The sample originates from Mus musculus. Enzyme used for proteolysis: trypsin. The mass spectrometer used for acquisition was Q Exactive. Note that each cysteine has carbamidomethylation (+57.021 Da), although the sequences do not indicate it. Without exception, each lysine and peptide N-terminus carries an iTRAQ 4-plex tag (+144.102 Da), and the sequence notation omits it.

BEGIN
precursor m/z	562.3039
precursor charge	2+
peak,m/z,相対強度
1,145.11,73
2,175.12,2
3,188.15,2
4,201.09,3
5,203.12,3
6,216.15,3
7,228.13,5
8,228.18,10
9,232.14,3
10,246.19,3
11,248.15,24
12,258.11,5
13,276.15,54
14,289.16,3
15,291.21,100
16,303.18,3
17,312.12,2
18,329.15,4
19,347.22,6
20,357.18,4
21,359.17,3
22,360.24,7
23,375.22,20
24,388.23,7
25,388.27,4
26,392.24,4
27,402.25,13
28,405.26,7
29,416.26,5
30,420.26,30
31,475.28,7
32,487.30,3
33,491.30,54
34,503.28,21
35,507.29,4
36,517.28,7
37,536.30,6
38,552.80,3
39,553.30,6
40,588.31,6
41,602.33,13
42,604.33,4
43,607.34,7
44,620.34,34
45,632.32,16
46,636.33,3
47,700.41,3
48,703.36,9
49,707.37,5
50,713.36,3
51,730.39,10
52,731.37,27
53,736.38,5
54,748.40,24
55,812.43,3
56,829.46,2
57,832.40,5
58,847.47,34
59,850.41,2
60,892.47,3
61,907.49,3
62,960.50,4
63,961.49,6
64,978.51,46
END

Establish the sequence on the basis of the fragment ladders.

The neutral mass calculated from the precursor m/z 562.3039 and charge 2+ is 1122.593 Da.

y series read C-terminus first; origin at water plus a proton (19.018):
y1 291.21: +272.19 = K(+144.10)
y2 405.26: +114.05 = N
y3 536.30: +131.04 = M
y4 607.34: +71.04 = A
y5 736.38: +129.04 = E
y 892.47: +156.09 = a gap that could be R, or G + V
Remaining mass between the last y ion and MH+: 231.13 = S with the terminal +144.10

From a start of one proton (1.007), the b ions read from the N-terminal end:
b1 232.14: +231.13 = S with the terminal +144.10
b2 289.16: +57.02 = G
b3 388.23: +99.07 = V
b4 517.28: +129.05 = E
b5 588.31: +71.03 = A
Last b ion to MH+ minus water: 517.28 = residues left unassigned

SGVEAMNK matches; calculated mass 1122.595 Da.

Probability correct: 95%
Annotated peaks:
mz,ion
291.21,y1
405.26,y2
536.30,y3
607.34,y4
736.38,y5
892.47,y7
232.14,b1
289.16,b2
388.23,b3
517.28,b4
588.31,b5
360.24,a3
553.30,parent-H2O²⁺
357.18,internal-GVEA
145.11,intact tag
Apparently also in the isolation window: MVQEAEK/2 at m/z 561.81, with b2 375.22, y2 420.26, y3 491.30, b3 503.28, y4 620.34, b4 632.32, b5 703.36, y5 748.40, b6 832.40, y6 847.47